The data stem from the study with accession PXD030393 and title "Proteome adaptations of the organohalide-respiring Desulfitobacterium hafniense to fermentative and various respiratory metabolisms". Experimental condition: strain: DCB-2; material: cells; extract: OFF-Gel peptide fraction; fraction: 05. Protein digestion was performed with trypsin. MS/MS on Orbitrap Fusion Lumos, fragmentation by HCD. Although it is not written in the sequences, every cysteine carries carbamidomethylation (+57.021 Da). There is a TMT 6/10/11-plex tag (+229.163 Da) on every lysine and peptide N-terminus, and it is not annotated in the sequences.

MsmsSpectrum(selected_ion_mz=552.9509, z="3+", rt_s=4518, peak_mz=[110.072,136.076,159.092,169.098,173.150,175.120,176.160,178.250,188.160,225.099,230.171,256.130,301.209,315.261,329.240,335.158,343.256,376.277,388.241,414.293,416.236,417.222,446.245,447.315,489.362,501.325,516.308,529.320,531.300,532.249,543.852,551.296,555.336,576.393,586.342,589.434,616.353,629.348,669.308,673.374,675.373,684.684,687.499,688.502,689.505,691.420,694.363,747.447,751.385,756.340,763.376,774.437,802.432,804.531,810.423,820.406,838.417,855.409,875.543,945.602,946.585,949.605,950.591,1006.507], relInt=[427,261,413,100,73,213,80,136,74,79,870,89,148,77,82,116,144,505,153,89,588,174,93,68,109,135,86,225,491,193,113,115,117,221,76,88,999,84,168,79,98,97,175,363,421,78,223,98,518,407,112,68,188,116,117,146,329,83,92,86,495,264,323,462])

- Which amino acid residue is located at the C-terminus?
  Arginine, written R.

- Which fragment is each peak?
  175.120 = y(1); 417.222 = y(3); 532.249 = y(4); 669.308 = y(5); 335.158 = y(5)^2; 756.340 = y(6); 855.409 = y(7); 388.241 = b(2); 501.325 = b(3); 616.353 = b(4); 802.432 = b(5); 774.437 = a(5); 110.072 = imm H; 159.092 = imm W; 230.171 = whole tag

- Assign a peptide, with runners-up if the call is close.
  SALDWVSHDQNR
Estimated confidence: high

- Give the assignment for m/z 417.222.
  Identity of m/z 417.222: y(3) - the last 3 residues (QNR), charge 1+.

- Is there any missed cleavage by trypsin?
  None present.

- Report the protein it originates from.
  Hydrogenase large subunit domain protein (Dhaf_0996, B8FYG9), residues 16 to 27.

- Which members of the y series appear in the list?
  y1, y3, y4, y5, y6 and y7.